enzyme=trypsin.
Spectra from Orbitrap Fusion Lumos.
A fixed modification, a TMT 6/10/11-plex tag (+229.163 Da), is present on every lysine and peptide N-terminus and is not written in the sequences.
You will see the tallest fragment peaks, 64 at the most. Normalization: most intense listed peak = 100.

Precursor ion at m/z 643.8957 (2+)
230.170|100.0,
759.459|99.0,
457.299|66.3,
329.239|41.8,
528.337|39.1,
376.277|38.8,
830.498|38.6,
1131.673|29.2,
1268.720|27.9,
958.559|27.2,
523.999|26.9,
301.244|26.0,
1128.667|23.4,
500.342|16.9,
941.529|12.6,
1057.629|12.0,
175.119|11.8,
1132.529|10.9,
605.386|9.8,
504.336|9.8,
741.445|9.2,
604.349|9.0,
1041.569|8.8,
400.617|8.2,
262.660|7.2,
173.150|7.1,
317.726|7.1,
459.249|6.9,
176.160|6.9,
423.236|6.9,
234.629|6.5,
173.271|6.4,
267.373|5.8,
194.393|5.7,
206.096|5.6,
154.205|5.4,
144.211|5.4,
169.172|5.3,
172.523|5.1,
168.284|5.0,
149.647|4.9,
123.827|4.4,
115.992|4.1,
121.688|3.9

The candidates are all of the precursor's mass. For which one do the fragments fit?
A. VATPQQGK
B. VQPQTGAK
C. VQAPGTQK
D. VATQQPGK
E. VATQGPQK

It's C: VQAPGTQK. Per candidate, the matched b and y ions number 3 for A, 7 for B, 9 for C, 3 for D and 4 for E.

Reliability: very strong, 99%
Marked peaks: 376.28 is y1 | 504.34 is y2 | 605.39 is y3 | 759.46 is y5 | 830.50 is y6 | 958.56 is y7 | 329.24 is b1 | 457.30 is b2 | 528.34 is b3 | 741.45 is y5-H2O | 941.53 is y7-NH3 | 301.24 is a1 | 500.34 is a3 | 230.17 is whole tag